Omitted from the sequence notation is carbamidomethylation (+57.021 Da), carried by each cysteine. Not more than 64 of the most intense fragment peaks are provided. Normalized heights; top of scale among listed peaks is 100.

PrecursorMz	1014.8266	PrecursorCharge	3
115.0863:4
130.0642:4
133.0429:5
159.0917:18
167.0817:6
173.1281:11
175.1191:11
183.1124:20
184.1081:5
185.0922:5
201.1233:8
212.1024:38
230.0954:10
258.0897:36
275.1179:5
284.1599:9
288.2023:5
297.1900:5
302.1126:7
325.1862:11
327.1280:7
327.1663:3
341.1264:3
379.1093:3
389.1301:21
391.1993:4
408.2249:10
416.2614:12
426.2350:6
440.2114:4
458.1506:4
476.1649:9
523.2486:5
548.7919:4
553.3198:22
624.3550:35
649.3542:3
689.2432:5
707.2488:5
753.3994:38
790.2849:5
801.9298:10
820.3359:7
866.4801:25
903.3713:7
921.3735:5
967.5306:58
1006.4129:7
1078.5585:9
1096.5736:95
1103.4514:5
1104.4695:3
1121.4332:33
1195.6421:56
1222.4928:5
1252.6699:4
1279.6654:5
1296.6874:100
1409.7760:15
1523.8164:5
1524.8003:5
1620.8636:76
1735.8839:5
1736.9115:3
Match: VTTPCMSSGSLWDPNITVETLEAHQLR - very strong
PTMs: only the fixed ones
Error: -0.2 ppm
Bonds covered: 17 of 26
Assigned peaks: 133.0429 Imm-C(cam); 159.0917 Imm-W; 173.1281 a2; 175.1191 y1; 183.1124 b2-H2O; 184.1081 int. PN-CO; 201.1233 b2; 212.1024 int. PN; 230.0954 int. PC-CO; 258.0897 int. PC; 284.1599 b3-H2O; 288.2023 y2; 302.1126 int. WD; 325.1862 int. PNI; 327.1280 int. DPN; 379.1093 int. CMS; 389.1301 int. PCM; 416.2614 y3; 426.2350 int. PNIT; 440.2114 int. DPNI; 476.1649 int. PCMS; 548.7919 y9++; 553.3198 y4; 624.3550 y5; 753.3994 y6; 801.9298 y14-H2O++; 866.4801 y7; 903.3713 b9-H2O; 921.3735 b9; 967.5306 y8; 1078.5585 y9-H2O; 1096.5736 y9; 1195.6421 y10; 1279.6654 y11-NH3; 1296.6874 y11; 1409.7760 y12; 1523.8164 y13; 1620.8636 y14; 1735.8839 y15

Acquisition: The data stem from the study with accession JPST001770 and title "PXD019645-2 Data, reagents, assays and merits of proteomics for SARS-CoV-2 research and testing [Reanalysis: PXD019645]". The peptides result from digestion with trypsin. Which instrument? Orbitrap Fusion Lumos.